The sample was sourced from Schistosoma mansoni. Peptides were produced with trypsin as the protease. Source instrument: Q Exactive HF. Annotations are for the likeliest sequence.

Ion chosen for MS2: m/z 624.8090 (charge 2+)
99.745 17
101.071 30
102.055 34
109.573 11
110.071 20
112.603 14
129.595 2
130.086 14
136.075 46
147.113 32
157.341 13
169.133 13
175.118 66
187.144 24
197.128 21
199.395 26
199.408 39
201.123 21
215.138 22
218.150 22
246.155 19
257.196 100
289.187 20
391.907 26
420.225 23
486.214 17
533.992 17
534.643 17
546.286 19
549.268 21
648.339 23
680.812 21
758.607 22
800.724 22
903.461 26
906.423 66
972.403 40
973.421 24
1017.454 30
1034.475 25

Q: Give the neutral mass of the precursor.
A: Subtract 1.00728 from the m/z and multiply the result by 2: 1247.603 Da.

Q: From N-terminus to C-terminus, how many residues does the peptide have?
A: Residue count: 11.

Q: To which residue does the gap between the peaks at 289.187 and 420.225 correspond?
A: Spacing 131.038 -> methionine (M), residue mass 131.040.

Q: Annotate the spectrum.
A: y1 +K (147.113), y2 +A (218.150), y3 +A (289.187), y4 +M (420.225), y5 +E (549.268), y6 +V (648.339), y8 +EE (906.423), y9 +Q (1034.475), b2 +IT (215.138), y1-NH3 (130.086), y2-NH3 (201.123), y9-NH3 (1017.454), b2-H2O (197.128), a2 (187.144), immonium Q (101.071), immonium E (102.055)

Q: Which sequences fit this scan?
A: ITQEEVEMAAK - almost certain

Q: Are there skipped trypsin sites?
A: Zero.

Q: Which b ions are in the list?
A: b2.

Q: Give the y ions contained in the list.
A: y1, y2, y3, y4, y5, y6, y8 and y9.